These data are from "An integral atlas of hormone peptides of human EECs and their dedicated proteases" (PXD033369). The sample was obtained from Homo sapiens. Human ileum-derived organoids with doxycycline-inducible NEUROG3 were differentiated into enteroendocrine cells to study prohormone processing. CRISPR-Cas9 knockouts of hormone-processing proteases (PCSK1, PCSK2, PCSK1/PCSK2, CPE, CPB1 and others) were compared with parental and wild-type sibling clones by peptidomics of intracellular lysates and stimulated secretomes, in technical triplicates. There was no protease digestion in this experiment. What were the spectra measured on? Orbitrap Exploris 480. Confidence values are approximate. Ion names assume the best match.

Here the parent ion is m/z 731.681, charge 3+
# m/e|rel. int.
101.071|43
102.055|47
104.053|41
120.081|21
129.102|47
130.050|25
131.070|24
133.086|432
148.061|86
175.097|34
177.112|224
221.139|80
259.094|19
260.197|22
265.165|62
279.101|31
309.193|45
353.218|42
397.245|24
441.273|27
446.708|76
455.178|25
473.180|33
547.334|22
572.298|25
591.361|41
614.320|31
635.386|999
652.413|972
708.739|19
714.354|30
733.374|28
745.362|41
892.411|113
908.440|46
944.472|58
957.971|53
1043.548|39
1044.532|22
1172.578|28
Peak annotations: 148.061 y1 +E, 279.101 y2 +M, 892.411 y8, 446.708 y8++, 944.472 b9, 1043.548 b10 +V, 1172.578 b11 +E, 908.440 b17++, 957.971 b18++ +V, 130.050 y1-H2O, 101.071 imm(Q), 102.055 imm(E), 104.053 imm(M)
Sequences that fit: {"SSQAELKEAVEEPSSKDVME": "90%"}
PTMs: none | Intensity explained: 17% | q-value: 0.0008 | Order taken from the database: S1-A9, P13-D17